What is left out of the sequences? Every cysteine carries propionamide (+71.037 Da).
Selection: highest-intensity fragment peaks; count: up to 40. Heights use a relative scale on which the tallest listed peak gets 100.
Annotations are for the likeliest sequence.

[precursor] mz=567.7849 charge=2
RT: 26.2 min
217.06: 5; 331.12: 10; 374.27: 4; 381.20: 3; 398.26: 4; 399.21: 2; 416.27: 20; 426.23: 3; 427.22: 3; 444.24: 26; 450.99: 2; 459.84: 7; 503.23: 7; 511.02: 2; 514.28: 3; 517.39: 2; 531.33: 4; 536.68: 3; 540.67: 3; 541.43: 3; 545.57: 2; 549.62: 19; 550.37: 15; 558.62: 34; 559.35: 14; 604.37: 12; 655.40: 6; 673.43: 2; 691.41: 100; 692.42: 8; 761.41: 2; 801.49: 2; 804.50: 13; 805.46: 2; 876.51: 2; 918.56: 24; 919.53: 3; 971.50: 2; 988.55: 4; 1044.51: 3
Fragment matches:
mz,ion
217.06,b2
331.12,b3
374.27,y3
416.27,a4
426.23,b4-18
427.22,b4-17
444.24,b4
459.84,y8^2
503.23,y4
514.28,b5-17
531.33,b5
558.62,precursor-18^2
604.37,y5
673.43,y6-18
691.41,y6
692.42,y6+i
761.41,b7
804.50,y7
805.46,y7+i
918.56,y8
919.53,y8+i
971.50,b9-17
988.55,b9
Sequence: TDNISTENIK
Probability: 0.99
Also possible: none close
PTMs: none; Monoisotopic mass: 1133.5564 Da; Precursor mass error: -1.0 ppm; Matched intensity: 78%; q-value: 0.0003; Protein match: Adenylosuccinate synthetase (purA, Q181Q7); Taxon: Clostridioides difficile; Stretches of unproven order: T1-D2, N8-I9

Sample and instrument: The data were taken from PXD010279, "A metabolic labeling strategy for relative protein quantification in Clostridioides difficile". Species: Clostridioides difficile 630. Experimental condition: strain: 630Δerm; material: cells; extract: cytosolic protein fraction; medium: brain heart infusion (BHI) complex medium; time: late exponential phase; internal standard: 15N-labelled cells grown on 15N-CDCM. Cleavage enzyme: trypsin. Setup: LTQ Orbitrap Velos, CID. Fragment masses are of low resolution, good to about 0.5 m/z.